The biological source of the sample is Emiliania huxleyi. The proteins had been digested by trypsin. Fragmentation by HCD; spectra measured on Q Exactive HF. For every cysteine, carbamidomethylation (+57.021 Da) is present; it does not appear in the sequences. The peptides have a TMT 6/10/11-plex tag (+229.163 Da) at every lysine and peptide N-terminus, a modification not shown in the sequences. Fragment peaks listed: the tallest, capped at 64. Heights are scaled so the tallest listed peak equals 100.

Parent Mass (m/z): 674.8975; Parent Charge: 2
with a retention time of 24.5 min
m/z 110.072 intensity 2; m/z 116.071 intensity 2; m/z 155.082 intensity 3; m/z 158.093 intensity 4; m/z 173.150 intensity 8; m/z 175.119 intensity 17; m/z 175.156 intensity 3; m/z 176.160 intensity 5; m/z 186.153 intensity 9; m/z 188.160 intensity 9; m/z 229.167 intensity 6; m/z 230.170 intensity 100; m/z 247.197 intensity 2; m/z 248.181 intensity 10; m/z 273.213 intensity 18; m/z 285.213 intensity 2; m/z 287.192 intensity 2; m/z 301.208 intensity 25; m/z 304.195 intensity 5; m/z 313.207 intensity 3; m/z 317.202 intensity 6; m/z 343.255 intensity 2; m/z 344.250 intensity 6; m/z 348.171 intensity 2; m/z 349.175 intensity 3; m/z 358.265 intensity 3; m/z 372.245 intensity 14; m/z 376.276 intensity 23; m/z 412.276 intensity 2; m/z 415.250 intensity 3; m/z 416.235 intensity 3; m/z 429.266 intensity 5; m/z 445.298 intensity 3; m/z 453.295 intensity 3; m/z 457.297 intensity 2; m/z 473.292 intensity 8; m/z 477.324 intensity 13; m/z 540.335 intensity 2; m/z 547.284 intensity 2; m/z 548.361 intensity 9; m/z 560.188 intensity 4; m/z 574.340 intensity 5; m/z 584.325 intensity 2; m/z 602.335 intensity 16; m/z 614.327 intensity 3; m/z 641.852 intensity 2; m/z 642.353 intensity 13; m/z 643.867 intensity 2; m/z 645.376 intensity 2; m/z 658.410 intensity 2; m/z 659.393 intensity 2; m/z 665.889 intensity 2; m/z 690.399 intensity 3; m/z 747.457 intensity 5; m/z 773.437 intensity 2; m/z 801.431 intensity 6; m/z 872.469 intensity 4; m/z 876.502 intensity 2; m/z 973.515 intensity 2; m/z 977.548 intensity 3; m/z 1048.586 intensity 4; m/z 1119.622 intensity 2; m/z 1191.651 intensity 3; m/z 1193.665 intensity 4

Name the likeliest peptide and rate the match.
* AATEAQATK (prob. 99%)

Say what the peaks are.
230.17 → intact tag
301.21 → b_1
376.28 → y_1
273.21 → a_1
602.34 → b_4
372.25 → b_2
477.32 → y_2
548.36 → y_3
473.29 → b_3
801.43 → b_6
344.25 → a_2
747.46 → y_5
574.34 → a_4
1048.59 → y_8
872.47 → b_7
977.55 → y_7
445.30 → a_3
358.27 → y_1-H2O
665.89 → p-H2O++
876.50 → y_6
659.39 → y_4-NH3
973.52 → b_8
584.33 → b_4-H2O
773.44 → a_6
658.41 → y_4-H2O

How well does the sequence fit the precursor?
The m/z calculates to 674.8955, so the error is +3.0 ppm.

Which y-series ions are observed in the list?
y1, y2, y3, y5, y6, y7 and y8.